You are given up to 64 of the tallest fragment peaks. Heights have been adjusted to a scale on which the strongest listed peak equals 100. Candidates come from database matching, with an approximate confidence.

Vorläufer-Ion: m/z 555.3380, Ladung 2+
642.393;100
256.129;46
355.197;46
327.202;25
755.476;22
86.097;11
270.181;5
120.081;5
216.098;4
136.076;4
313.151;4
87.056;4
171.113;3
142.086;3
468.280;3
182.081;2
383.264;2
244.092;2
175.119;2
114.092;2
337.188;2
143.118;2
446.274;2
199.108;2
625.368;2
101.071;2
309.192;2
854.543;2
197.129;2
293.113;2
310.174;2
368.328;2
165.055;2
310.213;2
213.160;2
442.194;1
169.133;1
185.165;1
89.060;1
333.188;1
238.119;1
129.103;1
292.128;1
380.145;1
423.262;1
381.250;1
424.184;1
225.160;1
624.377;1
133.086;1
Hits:
- [Formyl]-INVIPVLASR (confidence 80%)
- [Formyl]-LNVIPVLASR (confidence 5%)
I/L variants: identical fragment masses.
Measured neutral mass: 1108.661 Da
Fragment annotation (top candidate):
m/z 175.12: y1
m/z 333.19: y3
m/z 446.27: y4
m/z 642.39: y6
m/z 755.48: y7
m/z 854.54: y8
m/z 142.09: b1
m/z 256.13: b2
m/z 355.20: b3
m/z 468.28: b4
m/z 624.38: y6-H2O
m/z 625.37: y6-NH3
m/z 238.12: b2-H2O
m/z 337.19: b3-H2O
m/z 114.09: a1
m/z 327.20: a3
m/z 169.13: internal PV-CO
m/z 185.17: internal VI-CO
m/z 197.13: internal PV
m/z 213.16: internal VI
m/z 310.21: internal VIP
m/z 381.25: internal PVLA
m/z 86.10: imm L/I
m/z 87.06: imm N

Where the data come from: organism=Arabidopsis thaliana. Conditions of this sample: strain: Col-0; material: root; treatment: biotin 150 µM, 1 h; extract: streptavidin pull-down of biotinylated proteins. Protein cleavage by trypsin. What were the spectra measured on? Q Exactive HF. Processing: isotope clusters collapsed and converted to charge 1; other peaks left as measured.